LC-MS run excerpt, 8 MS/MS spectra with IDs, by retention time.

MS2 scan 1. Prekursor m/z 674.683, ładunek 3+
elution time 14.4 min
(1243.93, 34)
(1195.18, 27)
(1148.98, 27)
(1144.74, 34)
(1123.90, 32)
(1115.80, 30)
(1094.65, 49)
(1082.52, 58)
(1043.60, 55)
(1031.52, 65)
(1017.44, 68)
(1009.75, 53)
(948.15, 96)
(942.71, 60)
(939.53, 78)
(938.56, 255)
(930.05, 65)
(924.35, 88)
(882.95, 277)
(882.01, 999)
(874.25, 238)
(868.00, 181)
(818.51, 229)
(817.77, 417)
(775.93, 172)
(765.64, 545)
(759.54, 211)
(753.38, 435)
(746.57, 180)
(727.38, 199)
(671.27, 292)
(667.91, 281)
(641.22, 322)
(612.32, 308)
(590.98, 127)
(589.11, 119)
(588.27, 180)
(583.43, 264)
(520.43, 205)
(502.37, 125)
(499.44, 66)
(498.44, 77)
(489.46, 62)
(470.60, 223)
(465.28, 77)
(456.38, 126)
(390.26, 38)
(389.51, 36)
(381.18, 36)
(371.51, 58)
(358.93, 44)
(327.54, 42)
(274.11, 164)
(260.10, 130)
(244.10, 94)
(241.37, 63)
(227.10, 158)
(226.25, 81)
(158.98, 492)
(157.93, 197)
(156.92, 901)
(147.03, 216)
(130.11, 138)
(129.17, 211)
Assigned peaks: 147.03: y1+ +K | 260.10: y2+ +I | 1082.52: y10+ | 244.10: b2+ +SR | 470.60: b9++ | 1094.65: b11+ +PG | 612.32: b12++ +E | 641.22: b13++ +G | 753.38: b15++ +PQ | 817.77: b16++ +Q | 882.01: b17++ +E | 938.56: b18++ +I | 129.17: y1-H2O+ | 226.25: b2-H2O+ | 227.10: b2-NH3+ | 381.18: b4-NH3+
Plausible peptides:
  SRGPVGRTEPGEGPQQEIK: 0.99
Calculated monoisotopic mass: 2021.0290 Da; Backbone bonds with an ion: 9 of 18; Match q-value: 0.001; Protein's organism: Mus musculus

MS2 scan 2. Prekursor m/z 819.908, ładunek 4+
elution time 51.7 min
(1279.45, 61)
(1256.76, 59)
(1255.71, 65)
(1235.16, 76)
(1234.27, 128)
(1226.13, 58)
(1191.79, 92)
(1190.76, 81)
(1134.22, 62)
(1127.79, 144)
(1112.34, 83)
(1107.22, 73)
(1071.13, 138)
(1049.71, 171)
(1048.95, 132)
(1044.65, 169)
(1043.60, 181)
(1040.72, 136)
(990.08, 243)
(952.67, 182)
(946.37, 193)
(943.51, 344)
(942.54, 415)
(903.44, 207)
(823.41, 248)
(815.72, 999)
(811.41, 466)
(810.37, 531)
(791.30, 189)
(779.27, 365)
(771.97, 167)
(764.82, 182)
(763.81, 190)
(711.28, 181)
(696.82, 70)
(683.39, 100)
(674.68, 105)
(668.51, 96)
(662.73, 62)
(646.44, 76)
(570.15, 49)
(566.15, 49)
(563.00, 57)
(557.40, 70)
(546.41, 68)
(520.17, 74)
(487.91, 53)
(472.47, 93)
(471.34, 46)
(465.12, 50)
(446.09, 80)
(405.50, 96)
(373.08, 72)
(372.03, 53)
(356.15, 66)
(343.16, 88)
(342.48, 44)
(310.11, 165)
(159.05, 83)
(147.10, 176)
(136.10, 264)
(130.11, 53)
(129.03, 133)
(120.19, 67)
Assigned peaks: 147.10: y1+ +K | 310.11: y2+ +Y | 570.15: y4+ +FI | 942.54: y7+ +PQF | 1043.60: y8+ +T | 674.68: y17+++ | 771.97: y19+++ +YQ | 1234.27: y21++ +PG | 823.41: y21+++ | 343.16: b3+ +VSR | 711.28: b7+ | 356.15: b7++ | 810.37: b8+ +V | 1127.79: b11+ +PGY | 1255.71: b12+ +Q | 696.82: b13++ +H | 1048.95: b20++ | 779.27: b22+++ +HT | 129.03: y1-H2O+ | 159.05: a2+ | 683.39: a7+ | 903.44: b25+++ or y24+++ | 815.72: parent-H2O++++ | 120.19: imm F | 136.10: imm Y | 1256.76: b12+ iso1
Plausible peptides:
  VSRPEAAVPGYQHSSESVNTHTPQFFIYK: 0.99
Calculated monoisotopic mass: 3275.6000 Da; Backbone bonds with an ion: 13 of 28; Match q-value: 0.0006; Protein's organism: Mus musculus

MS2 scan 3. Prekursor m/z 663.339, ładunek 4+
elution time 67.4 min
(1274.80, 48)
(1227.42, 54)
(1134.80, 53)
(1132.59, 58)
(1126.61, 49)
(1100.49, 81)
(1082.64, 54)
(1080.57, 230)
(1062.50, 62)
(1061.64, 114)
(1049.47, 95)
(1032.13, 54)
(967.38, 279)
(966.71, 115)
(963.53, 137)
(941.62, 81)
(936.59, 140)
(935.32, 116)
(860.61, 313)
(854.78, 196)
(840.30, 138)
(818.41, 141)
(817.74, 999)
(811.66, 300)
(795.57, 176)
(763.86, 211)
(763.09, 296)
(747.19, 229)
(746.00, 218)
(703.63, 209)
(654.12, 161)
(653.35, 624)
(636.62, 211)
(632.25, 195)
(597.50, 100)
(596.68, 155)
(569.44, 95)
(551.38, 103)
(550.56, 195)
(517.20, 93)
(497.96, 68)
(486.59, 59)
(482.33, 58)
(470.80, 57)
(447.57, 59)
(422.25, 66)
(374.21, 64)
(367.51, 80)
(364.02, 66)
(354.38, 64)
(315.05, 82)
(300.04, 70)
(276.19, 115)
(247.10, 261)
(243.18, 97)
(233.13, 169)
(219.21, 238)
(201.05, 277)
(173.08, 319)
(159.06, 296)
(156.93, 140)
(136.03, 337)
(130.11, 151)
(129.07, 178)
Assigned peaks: 963.53: y10+ | 482.33: y10++ | 1100.49: y11+ +H | 632.25: y12++ +Y | 422.25: y12+++ | 746.00: y14++ +NL | 497.96: y14+++ | 795.57: y15++ +V | 763.09: y20+++ | 817.74: y21+++ +Y | 860.61: y22+++ +E | 201.05: b2+ +AE | 364.02: b3+ +Y | 1061.64: b8+ | 1274.80: b10+ +VN | 129.07: y1-H2O+ | 1082.64: y11-H2O+ | 811.66: y21-H2O+++ | 173.08: a2+ | 1132.59: a9+ | 136.03: imm Y | 159.06: imm W | 1062.50: b8+ iso1
Plausible peptides:
  AEYLLREWVNLYHSAAAGRDSTK: 0.99
Calculated monoisotopic mass: 2649.3299 Da; Backbone bonds with an ion: 9 of 22; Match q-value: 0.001; Protein's organism: Mus musculus

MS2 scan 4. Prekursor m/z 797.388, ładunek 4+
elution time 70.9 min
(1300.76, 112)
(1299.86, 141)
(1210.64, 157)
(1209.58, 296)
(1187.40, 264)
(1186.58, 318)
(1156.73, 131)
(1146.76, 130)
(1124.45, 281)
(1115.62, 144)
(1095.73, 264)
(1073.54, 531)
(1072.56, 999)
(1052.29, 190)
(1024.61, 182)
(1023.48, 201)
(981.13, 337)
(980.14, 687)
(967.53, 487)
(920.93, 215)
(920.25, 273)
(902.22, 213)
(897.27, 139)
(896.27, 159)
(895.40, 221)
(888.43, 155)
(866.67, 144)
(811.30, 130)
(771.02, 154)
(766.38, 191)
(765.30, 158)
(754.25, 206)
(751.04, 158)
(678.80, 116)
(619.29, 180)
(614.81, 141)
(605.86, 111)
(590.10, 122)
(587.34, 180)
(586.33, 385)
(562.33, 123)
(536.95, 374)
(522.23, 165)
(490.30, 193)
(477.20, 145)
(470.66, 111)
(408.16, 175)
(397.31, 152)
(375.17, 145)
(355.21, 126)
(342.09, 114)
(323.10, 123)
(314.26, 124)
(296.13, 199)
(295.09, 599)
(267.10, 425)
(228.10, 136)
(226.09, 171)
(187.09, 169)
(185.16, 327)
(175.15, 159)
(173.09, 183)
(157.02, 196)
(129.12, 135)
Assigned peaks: 175.15: y1+ +R | 490.30: y4+ +ALM | 619.29: y5+ +E | 766.38: y6+ +F | 895.40: y7+ +E | 1023.48: y8+ +Q | 1209.58: y10+ +GE | 980.14: y16++ | 1052.29: y18++ +GS | 1095.73: y19++ +S | 586.33: b6+ | 342.09: b7++ +P | 754.25: b8+ +A | 811.30: b9+ +G | 470.66: b10++ +E | 614.81: b14++ | 1146.76: b23++ | 226.09: b2-H2O+ | 1124.45: b13-NH3+ or y20++ | 587.34: b6+ iso1 | 896.27: y7+ iso1 | 1210.64: y10+ iso1
Plausible peptides:
  SRSPGTPAGEGSGSPPKWQIGEQEFEALMR: 0.99
Calculated monoisotopic mass: 3185.5200 Da; Backbone bonds with an ion: 15 of 29; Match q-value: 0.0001; Protein's organism: Mus musculus

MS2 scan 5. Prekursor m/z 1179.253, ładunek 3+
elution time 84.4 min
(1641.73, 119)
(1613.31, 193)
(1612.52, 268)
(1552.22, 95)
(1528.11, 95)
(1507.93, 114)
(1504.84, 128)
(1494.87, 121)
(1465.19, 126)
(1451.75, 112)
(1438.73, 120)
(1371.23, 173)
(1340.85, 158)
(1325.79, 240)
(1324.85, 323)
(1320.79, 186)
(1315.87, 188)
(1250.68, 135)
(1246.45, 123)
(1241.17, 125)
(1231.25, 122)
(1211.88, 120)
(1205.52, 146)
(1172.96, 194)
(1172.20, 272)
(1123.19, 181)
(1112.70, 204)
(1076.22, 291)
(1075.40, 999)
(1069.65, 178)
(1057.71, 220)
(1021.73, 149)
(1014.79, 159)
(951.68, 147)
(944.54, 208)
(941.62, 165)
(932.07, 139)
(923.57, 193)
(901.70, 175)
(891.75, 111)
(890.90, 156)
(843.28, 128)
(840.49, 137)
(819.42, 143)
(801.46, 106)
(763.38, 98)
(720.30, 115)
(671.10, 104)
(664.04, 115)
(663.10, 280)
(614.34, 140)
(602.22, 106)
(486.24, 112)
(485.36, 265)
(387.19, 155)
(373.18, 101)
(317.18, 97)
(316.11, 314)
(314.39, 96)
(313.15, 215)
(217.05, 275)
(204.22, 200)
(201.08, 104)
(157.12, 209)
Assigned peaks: 204.22: y2+ +GK | 485.36: y5+ +PAI | 614.34: y6+ +E | 843.28: y8+ +TQ | 944.54: y9+ +T | 1057.71: y10+ +L | 1324.85: y13+ +PGL | 663.10: y13++ | 1438.73: y14+ +N | 801.46: y15++ +Y | 1612.52: y29++ | 313.15: b3+ +LAQ | 157.12: a2+ or b3++ | 1075.40: y29+++ or b9+ | 1231.25: y23++ or b22-H2O++ | 486.24: y5+ iso1 | 1325.79: y13+ iso1
Plausible peptides:
  LAQPPEFYEEAKLDDTSYNPGLLTTQEPAIGK: 0.90
Calculated monoisotopic mass: 3534.7406 Da; Backbone bonds with an ion: 10 of 31; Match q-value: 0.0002; Protein's organism: Mus musculus

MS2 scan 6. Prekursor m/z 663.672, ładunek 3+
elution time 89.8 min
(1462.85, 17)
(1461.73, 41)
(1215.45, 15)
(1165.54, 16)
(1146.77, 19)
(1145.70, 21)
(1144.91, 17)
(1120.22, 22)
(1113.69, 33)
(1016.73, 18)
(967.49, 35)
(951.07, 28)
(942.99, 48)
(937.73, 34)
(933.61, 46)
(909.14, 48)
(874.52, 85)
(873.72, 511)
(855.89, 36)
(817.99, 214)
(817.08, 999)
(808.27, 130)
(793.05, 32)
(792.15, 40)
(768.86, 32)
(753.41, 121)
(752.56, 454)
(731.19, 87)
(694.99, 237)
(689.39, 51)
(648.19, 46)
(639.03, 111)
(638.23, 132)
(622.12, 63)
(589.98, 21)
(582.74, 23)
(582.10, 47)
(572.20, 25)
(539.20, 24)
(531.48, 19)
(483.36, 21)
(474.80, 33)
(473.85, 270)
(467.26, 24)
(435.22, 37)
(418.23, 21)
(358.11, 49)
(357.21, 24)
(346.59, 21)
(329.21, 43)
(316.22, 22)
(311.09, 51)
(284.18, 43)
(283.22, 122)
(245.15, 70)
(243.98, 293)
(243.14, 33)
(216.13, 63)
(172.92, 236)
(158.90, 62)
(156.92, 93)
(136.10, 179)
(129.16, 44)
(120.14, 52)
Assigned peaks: 435.22: y3+ +PYR | 473.85: y7++ | 582.10: y9++ +TD | 638.23: y10++ +I | 694.99: y11++ +I | 752.56: y12++ +D | 817.08: y13++ +E | 873.72: y14++ +I | 909.14: y15++ +A | 937.73: y16++ +G | 172.92: b2+ +DG | 243.98: b3+ +A | 357.21: b4+ +I | 418.23: y3-NH3+ | 768.86: b14-H2O++ | 216.13: a3+ | 329.21: a4+ | 808.27: y13-H2O++ or y13-NH3++ | 136.10: imm Y
Plausible peptides:
  DGAIEDIITDLRNQPYR: 0.99
Calculated monoisotopic mass: 1987.9963 Da; Backbone bonds with an ion: 10 of 16; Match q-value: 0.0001; Protein's organism: Mus musculus

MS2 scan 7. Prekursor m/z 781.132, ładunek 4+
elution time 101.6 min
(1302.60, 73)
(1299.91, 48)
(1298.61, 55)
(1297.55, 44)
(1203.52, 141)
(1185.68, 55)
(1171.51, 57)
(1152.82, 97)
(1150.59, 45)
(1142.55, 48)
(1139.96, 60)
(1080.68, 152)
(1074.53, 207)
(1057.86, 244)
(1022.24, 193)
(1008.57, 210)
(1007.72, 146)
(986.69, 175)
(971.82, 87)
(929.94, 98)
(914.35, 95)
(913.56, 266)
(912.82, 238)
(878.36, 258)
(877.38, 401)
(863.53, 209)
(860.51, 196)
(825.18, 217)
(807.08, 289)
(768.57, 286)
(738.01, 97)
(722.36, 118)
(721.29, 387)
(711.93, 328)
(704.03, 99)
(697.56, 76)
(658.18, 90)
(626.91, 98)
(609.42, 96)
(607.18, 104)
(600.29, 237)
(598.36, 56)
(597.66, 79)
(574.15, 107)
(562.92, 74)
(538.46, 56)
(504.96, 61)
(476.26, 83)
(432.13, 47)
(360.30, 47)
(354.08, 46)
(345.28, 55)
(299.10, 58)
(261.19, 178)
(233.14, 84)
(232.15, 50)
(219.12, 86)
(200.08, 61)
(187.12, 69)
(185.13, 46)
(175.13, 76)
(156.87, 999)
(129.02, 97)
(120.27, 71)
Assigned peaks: 175.13: y1+ +R | 476.26: y4+ +ETA | 607.18: y5+ +M | 721.29: y6+ +N | 877.38: y8+ +GV | 1008.57: y9+ +M | 504.96: y9++ | 1150.59: y11+ +AA | 1297.55: y12+ +F | 807.08: b14++ | 538.46: b14+++ | 863.53: b15++ +I | 986.69: b17++ +VF | 658.18: b17+++ | 1057.86: b19++ +AA | 156.87: y1-H2O+ | 1142.55: b21-H2O++ | 1022.24: b18++ or b9+ | 120.27: imm F | 722.36: y6+ iso1 | 878.36: y8+ iso1
Plausible peptides:
  KSKDVVDYSEENFAIVFAAMGVNMETAR: 0.90
Calculated monoisotopic mass: 3120.4896 Da; Backbone bonds with an ion: 10 of 27; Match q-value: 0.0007; Protein's organism: Mus musculus

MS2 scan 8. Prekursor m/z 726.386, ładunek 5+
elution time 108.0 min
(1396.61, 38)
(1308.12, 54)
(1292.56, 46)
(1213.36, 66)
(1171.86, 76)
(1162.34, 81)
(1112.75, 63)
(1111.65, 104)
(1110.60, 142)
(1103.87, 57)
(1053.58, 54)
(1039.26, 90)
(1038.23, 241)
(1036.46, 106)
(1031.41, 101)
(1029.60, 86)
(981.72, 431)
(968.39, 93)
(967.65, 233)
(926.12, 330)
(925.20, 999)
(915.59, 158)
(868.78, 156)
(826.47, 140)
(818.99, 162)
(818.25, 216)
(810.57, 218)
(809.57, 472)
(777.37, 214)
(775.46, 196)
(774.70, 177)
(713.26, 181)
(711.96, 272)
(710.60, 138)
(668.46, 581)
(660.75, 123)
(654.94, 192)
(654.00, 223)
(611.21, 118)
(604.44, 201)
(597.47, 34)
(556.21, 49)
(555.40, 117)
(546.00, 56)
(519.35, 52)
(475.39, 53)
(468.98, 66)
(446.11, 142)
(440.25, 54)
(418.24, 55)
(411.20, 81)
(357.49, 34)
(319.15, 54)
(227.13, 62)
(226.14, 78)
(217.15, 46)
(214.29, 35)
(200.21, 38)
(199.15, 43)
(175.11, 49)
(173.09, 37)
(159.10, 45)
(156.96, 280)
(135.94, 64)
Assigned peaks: 175.11: y1+ +R | 319.15: y3+ +SG | 418.24: y4+ +V | 555.40: y5+ +H | 713.26: y7+ +SA | 826.47: y8+ +L | 1053.58: y10+ +QV | 1110.60: y11+ +G | 668.46: y13++ +PQ | 711.96: y14++ +S | 777.37: y15++ +M | 604.44: b9++ | 654.00: b10++ +V | 710.60: b11++ +L | 818.25: b13++ +ES | 981.72: b16++ +VNL | 1038.23: b17++ +L | 156.96: y1-H2O+ | 1036.46: y10-NH3+ | 774.70: b12++ or y22+++ | 809.57: b13-H2O++ or y8-NH3+ | 925.20: b15++ or y9+ | 556.21: y5+ iso1 | 1111.65: y11+ iso1
Plausible peptides:
  YRRNELFLDVLESVNLLMSPQGQVLSAHVSGR: 0.99
Calculated monoisotopic mass: 3626.8991 Da; Backbone bonds with an ion: 16 of 31; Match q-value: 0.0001; Protein's organism: Mus musculus

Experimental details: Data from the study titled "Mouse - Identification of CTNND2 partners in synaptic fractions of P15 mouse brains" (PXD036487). The sample was obtained from Mus musculus. The sample: strain: Swiss; material: brain synaptic membrane fraction; time: postnatal day 15. Proteins were cut into peptides with trypsin. Note that the data were acquired on Orbitrap Fusion with HCD fragmentation. The fragment scans are low resolution (about ±0.5 m/z).